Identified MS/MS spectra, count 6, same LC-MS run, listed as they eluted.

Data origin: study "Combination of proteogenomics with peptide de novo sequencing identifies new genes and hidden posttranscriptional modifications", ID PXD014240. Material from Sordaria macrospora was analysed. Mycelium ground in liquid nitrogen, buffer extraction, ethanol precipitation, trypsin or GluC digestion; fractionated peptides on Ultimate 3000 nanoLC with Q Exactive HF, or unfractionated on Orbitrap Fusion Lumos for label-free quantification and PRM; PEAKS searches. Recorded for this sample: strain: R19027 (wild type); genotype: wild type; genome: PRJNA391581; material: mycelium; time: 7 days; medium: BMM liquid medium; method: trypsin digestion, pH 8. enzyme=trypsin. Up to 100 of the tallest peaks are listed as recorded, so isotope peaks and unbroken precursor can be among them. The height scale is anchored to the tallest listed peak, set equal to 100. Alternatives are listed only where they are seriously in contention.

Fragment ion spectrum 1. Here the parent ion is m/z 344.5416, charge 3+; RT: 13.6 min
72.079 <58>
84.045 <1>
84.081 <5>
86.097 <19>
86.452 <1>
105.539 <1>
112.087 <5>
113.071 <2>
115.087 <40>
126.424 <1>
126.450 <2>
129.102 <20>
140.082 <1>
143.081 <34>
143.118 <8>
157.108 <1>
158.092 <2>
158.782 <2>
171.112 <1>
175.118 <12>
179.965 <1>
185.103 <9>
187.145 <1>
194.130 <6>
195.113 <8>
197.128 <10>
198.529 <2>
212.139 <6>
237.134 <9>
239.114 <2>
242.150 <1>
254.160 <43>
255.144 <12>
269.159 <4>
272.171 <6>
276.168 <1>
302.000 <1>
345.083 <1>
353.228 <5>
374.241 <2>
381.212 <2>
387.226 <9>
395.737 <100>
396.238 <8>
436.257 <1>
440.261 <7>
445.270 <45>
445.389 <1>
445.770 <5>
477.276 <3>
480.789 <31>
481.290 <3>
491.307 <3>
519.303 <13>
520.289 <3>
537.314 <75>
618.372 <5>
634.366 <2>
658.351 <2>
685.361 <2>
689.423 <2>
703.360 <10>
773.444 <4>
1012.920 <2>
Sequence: AAVPRPPAPR
How sure: 99%
Explained intensity: 81%; Organism: Sordaria macrospora; Precursor neutral mass: 1030.603 Da
Peak assignments:
m/z 395.737: y_7(2+)
m/z 537.314: y_5
m/z 72.079: immonium V
m/z 445.270: y_8(2+)
m/z 254.160: y_2-H2O
m/z 115.087: a_2
m/z 143.081: b_2
m/z 480.789: y_9(2+)
m/z 519.303: internal PRPPA
m/z 255.144: y_2-NH3
m/z 175.118: y_1
m/z 197.128: internal VP
m/z 387.226: y_7-NH3(2+)
m/z 143.118: internal AV-CO
m/z 195.113: internal PP
m/z 396.238: y_7(2+) iso1
m/z 440.261: y_4
m/z 272.171: y_2
m/z 445.770: y_8(2+) iso1
m/z 112.087: immonium R-NH3
m/z 353.228: internal VPR
m/z 269.159: y_5(2+)
m/z 773.444: y_7-NH3
m/z 481.290: y_9(2+) iso1
m/z 520.289: y_5-NH3
m/z 158.092: y_1-NH3
m/z 242.150: b_3
m/z 157.108: y_1-H2O
m/z 171.112: internal AV

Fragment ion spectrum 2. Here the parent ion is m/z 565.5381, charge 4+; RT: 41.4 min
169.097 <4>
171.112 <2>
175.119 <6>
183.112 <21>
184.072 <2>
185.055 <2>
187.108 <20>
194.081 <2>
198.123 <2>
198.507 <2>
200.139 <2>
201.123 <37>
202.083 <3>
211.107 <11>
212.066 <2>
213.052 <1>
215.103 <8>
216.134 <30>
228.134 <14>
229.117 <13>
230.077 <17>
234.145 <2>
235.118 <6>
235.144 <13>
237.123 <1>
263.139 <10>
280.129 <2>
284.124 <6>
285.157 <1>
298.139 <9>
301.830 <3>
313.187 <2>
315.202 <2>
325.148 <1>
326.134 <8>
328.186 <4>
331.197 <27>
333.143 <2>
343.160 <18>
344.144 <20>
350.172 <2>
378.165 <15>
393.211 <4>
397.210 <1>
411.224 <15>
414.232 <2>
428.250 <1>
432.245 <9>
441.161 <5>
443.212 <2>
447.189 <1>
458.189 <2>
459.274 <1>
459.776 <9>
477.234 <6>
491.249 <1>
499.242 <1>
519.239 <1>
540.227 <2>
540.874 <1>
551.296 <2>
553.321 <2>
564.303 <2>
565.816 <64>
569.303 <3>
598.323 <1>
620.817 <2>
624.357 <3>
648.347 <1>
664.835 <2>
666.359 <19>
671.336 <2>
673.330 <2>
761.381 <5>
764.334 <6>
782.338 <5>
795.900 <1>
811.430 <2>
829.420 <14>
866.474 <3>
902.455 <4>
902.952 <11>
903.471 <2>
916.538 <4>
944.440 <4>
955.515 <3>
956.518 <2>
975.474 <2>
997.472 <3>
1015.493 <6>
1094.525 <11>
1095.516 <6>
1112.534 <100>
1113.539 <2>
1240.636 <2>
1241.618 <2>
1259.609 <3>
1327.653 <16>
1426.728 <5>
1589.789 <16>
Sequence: LNDIDVYVSKPADYPHTPSK
How sure: 99%
Explained intensity: 69%; Organism: Sordaria macrospora; Precursor neutral mass: 2258.123 Da
Peak assignments:
m/z 1112.534: y_10
m/z 201.123: internal DI-CO
m/z 216.134: y_2-H2O
m/z 331.197: y_3
m/z 187.108: internal VS
m/z 344.144: internal DID
m/z 666.359: y_6
m/z 343.160: b_3
m/z 230.077: internal ND
m/z 1327.653: y_12
m/z 1589.789: y_14
m/z 378.165: internal DVY
m/z 228.134: b_2
m/z 829.420: y_7
m/z 229.117: internal DI
m/z 235.144: internal VY-CO
m/z 1094.525: y_10-H2O
m/z 211.107: b_2-NH3
m/z 263.139: internal VY
m/z 432.245: y_4
m/z 215.103: internal DV
m/z 326.134: b_3-NH3
m/z 1015.493: y_9
m/z 284.124: internal PAD
m/z 477.234: internal DVYV
m/z 235.118: internal PH
m/z 1426.728: y_13
m/z 944.440: y_8
m/z 902.455: y_16(2+)
m/z 328.186: internal IDV
m/z 169.097: internal PA
m/z 202.083: internal ND-CO
m/z 569.303: y_5
m/z 997.472: y_9-H2O
m/z 315.202: internal VSK
m/z 234.145: y_2
m/z 458.189: internal NDID
m/z 350.172: internal YVS
m/z 200.139: a_2
m/z 551.296: y_5-H2O
m/z 443.212: internal DIDV
m/z 414.232: y_4-H2O
m/z 313.187: y_3-H2O
m/z 1240.636: y_11
m/z 1113.539: y_10 iso1
m/z 620.817: y_11(2+)
m/z 325.148: b_3-H2O
m/z 447.189: internal PADY
m/z 648.347: y_6-H2O
m/z 499.242: y_9-H2O(2+)
m/z 285.157: y_5(2+)
m/z 491.249: internal IDVY

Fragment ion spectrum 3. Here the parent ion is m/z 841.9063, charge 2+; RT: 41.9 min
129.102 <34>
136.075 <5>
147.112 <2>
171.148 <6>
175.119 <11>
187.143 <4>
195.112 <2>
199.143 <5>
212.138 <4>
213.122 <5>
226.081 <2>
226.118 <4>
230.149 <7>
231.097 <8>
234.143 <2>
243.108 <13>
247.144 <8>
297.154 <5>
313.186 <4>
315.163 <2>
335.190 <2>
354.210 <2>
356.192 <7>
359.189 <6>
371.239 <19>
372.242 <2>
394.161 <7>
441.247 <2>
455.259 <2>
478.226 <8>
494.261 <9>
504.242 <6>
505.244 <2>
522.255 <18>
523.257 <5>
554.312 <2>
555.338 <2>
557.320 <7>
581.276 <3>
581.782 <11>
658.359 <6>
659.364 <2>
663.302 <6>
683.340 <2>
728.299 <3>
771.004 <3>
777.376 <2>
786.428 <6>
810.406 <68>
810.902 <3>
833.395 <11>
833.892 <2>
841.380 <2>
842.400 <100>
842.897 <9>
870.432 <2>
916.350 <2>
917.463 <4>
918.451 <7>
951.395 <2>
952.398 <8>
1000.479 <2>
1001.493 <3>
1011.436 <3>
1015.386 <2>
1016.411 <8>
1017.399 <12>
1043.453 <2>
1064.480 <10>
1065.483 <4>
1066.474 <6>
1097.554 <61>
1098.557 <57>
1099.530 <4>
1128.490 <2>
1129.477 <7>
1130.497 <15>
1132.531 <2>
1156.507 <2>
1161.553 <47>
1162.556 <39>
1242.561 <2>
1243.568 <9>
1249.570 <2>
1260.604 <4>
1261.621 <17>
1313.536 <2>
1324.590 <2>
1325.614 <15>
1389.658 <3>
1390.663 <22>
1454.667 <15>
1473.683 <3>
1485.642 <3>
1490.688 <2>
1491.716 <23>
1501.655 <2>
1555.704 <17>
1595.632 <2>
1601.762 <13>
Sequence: KTEYPM[+15.9949]MQTWPVR
How sure: 95%
Explained intensity: 39%; Organism: Sordaria macrospora; Precursor neutral mass: 1681.798 Da
Peak assignments:
m/z 1097.554: y_9-CH4SO
m/z 1098.557: y_9-CH4SO iso1
m/z 1161.553: y_9
m/z 1162.556: y_9 iso1
m/z 371.239: y_3
m/z 522.255: b_4
m/z 175.119: y_1
m/z 833.395: prec-NH3(2+)
m/z 1064.480: y_8
m/z 494.261: a_4
m/z 557.320: y_4
m/z 394.161: internal TEY
m/z 230.149: b_2
m/z 658.359: y_5
m/z 359.189: b_3
m/z 504.242: b_4-H2O
m/z 786.428: y_6
m/z 523.257: b_4 iso1
m/z 136.075: immonium Y
m/z 213.122: b_2-NH3
m/z 917.463: y_7
m/z 212.138: b_2-H2O
m/z 1065.483: y_8 iso1
m/z 581.276: y_9(2+)
m/z 1389.658: y_11-CH4SO
m/z 1324.590: y_10
m/z 833.892: prec-NH3(2+) iso1
m/z 354.210: y_3-NH3
m/z 1490.688: b_12-H2O
m/z 372.242: y_3 iso1
m/z 505.244: b_4-H2O iso1
m/z 659.364: y_5 iso1
Probably mixed in: VVNQLLTEM[+15.9949]DGMTSK/2 at m/z 841.41, with y_1 147.112, b_2 199.143, y_2 234.143, b_3 313.186, y_3 335.190, b_4 441.247, y_10 1128.490

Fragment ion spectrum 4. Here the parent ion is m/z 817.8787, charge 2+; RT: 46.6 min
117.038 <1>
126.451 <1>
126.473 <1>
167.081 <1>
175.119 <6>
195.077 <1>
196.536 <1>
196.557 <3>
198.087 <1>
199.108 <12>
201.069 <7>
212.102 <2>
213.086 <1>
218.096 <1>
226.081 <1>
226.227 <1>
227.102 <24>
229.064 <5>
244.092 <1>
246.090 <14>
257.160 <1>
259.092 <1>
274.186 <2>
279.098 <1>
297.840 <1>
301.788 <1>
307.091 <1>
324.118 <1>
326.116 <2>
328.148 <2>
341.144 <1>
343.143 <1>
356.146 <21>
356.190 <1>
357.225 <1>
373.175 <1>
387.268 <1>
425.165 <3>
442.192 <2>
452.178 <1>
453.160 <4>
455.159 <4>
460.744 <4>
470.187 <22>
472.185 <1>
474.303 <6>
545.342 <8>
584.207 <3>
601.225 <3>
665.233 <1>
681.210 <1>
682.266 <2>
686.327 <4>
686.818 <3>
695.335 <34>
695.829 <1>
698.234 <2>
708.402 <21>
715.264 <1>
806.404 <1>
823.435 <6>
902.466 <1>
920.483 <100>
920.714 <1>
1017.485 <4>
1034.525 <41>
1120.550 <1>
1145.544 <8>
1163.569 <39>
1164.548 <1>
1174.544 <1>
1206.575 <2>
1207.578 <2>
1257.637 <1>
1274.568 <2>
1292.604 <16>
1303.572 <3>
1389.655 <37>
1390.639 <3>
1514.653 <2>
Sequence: MNPEENPDYASLVR
How sure: 99%
Explained intensity: 90%; Organism: Sordaria macrospora; Precursor neutral mass: 1633.743 Da
Peak assignments:
m/z 920.483: y_8
m/z 1034.525: y_9
m/z 1163.569: y_10
m/z 1389.655: y_12
m/z 695.335: y_12(2+)
m/z 227.102: internal PE
m/z 470.187: internal NPEE
m/z 708.402: y_6
m/z 356.146: internal PEE
m/z 1292.604: y_11
m/z 246.090: b_2
m/z 199.108: internal PE-CO
m/z 545.342: y_5
m/z 1145.544: y_10-H2O
m/z 175.119: y_1
m/z 823.435: y_7
m/z 474.303: y_4
m/z 229.064: b_2-NH3
m/z 686.327: y_12-H2O(2+)
m/z 460.744: y_8(2+)
m/z 1017.485: y_9-NH3
m/z 455.159: b_4-NH3
m/z 686.818: y_12-NH3(2+)
m/z 601.225: b_5
m/z 584.207: b_5-NH3
m/z 274.186: y_2
m/z 212.102: internal NP
m/z 326.116: b_3-NH3
m/z 698.234: b_6-NH3
m/z 682.266: internal PEENPD
m/z 387.268: y_3
m/z 341.144: internal NPE
m/z 902.466: y_8-H2O
m/z 472.185: b_4
m/z 259.092: internal EE
m/z 213.086: internal PD
m/z 715.264: b_6
m/z 806.404: y_7-NH3
m/z 257.160: y_2-NH3
m/z 218.096: a_2
m/z 279.098: internal DY
m/z 343.143: b_3
m/z 226.081: internal EN-H2O
m/z 244.092: internal EN

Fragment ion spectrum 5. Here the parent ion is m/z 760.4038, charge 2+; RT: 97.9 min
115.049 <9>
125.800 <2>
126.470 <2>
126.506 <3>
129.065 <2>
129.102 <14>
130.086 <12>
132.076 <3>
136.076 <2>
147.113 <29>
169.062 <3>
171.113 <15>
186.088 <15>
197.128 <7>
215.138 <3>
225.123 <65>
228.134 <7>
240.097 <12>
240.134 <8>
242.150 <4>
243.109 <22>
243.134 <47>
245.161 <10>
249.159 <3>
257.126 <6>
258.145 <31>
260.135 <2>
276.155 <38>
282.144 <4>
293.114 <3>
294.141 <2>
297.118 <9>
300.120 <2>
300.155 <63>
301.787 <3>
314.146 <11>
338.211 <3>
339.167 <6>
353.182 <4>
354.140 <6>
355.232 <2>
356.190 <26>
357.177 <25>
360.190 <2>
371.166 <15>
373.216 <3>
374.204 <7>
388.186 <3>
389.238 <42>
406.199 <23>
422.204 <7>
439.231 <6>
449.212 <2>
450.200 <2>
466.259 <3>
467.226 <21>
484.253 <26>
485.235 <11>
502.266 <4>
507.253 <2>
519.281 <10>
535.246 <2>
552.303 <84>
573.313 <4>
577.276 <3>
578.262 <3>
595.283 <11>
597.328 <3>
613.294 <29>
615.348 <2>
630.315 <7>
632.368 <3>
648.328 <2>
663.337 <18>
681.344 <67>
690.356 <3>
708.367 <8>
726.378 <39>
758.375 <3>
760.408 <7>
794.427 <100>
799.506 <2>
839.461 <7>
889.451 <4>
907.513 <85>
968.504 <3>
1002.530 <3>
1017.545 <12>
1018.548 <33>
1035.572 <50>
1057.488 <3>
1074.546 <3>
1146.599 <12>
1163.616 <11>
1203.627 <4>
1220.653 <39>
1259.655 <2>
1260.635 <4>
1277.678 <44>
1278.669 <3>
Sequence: [+42.0106]-SLGGQQLLEYLEK
How sure: 99%
Explained intensity: 84%; Organism: Sordaria macrospora; Precursor neutral mass: 1518.793 Da
Peak assignments:
m/z 794.427: y_6
m/z 907.513: y_7
m/z 552.303: y_4
m/z 681.344: y_5
m/z 225.123: b_2-H2O
m/z 300.155: b_3
m/z 1035.572: y_8
m/z 243.134: b_2
m/z 1277.678: y_11
m/z 389.238: y_3
m/z 1220.653: y_10
m/z 726.378: b_7
m/z 276.155: y_2
m/z 1018.548: y_8-NH3
m/z 258.145: y_2-H2O
m/z 147.113: y_1
m/z 613.294: b_6
m/z 356.190: internal LGGQ
m/z 357.177: b_4
m/z 406.199: internal LEY
m/z 243.109: internal GGQ
m/z 467.226: b_5-H2O
m/z 663.337: y_5-H2O
m/z 171.113: internal LG
m/z 371.166: internal GGQQ
m/z 186.088: internal GQ
m/z 129.102: y_1-H2O
m/z 130.086: y_1-NH3
m/z 1146.599: y_9-NH3
m/z 314.146: internal GQQ
m/z 485.235: b_5
m/z 595.283: b_6-H2O
m/z 519.281: internal LLEY
m/z 115.049: internal GG
m/z 708.367: b_7-H2O
m/z 228.134: internal LGG
m/z 760.408: prec(2+)
m/z 839.461: b_8
m/z 339.167: b_4-H2O
m/z 257.126: internal QQ
m/z 282.144: b_3-H2O
m/z 573.313: y_9-H2O(2+)
m/z 1203.627: y_10-NH3
m/z 242.150: internal QL
m/z 293.114: internal EY
m/z 215.138: a_2
m/z 388.186: internal LEY-H2O
m/z 968.504: b_9
m/z 1259.655: y_11-H2O
m/z 136.076: immonium Y
m/z 355.232: internal QLL

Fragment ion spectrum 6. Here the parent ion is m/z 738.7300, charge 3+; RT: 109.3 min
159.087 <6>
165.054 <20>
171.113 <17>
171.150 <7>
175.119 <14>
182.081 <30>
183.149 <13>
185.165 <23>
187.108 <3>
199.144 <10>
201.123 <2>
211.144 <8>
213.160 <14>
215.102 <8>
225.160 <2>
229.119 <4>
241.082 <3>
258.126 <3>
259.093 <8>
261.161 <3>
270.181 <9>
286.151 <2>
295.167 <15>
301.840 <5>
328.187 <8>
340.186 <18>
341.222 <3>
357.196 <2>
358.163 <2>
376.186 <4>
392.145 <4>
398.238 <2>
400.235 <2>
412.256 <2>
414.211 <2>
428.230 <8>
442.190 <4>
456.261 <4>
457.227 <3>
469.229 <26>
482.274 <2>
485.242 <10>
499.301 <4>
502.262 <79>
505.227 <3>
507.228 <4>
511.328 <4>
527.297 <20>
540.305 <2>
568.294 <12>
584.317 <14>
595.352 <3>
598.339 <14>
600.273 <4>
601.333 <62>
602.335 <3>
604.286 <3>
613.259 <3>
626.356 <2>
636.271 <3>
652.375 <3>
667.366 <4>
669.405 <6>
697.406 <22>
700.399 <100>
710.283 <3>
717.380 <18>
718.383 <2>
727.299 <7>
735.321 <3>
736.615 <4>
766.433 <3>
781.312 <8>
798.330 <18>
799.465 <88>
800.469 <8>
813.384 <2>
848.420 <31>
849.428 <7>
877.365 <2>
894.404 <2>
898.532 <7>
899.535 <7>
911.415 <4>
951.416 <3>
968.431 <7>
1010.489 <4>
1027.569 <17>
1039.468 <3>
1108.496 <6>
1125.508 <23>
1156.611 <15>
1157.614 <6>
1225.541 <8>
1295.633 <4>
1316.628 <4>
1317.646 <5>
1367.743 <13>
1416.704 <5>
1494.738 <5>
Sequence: LVEDFLMPIEEVVVVPTER
How sure: 99%
Explained intensity: 63%; Organism: Sordaria macrospora; Precursor neutral mass: 2213.168 Da
Peak assignments:
m/z 700.399: y_6
m/z 799.465: y_7
m/z 502.262: y_4
m/z 601.333: y_5
m/z 848.420: b_7
m/z 469.229: internal PIEE
m/z 185.165: a_2
m/z 340.186: internal PIE
m/z 717.380: b_6
m/z 1027.569: y_9
m/z 1156.611: y_10
m/z 213.160: b_2
m/z 175.119: y_1
m/z 183.149: internal PI-CO
m/z 568.294: internal PIEEV
m/z 485.242: y_4-NH3
m/z 199.144: internal VV
m/z 211.144: internal PI
m/z 328.187: internal EVV
m/z 800.469: y_7 iso1
m/z 259.093: internal EE
m/z 898.532: y_8
m/z 171.150: internal VV-CO
m/z 849.428: b_7 iso1
m/z 899.535: y_8 iso1
m/z 1157.614: y_10 iso1
m/z 1316.628: b_11
m/z 392.145: internal EDF
m/z 376.186: internal DFL
m/z 507.228: internal DFLM
m/z 667.366: internal PIEEVV
m/z 229.119: internal VE
m/z 602.335: y_5 iso1
m/z 505.227: internal EDFL
m/z 457.227: b_4
m/z 241.082: internal EE-H2O
m/z 604.286: b_5
m/z 261.161: internal FL
m/z 201.123: internal VE-CO
m/z 286.151: y_2-H2O
m/z 400.235: y_7(2+)
m/z 626.356: y_11-H2O(2+)
m/z 718.383: b_6 iso1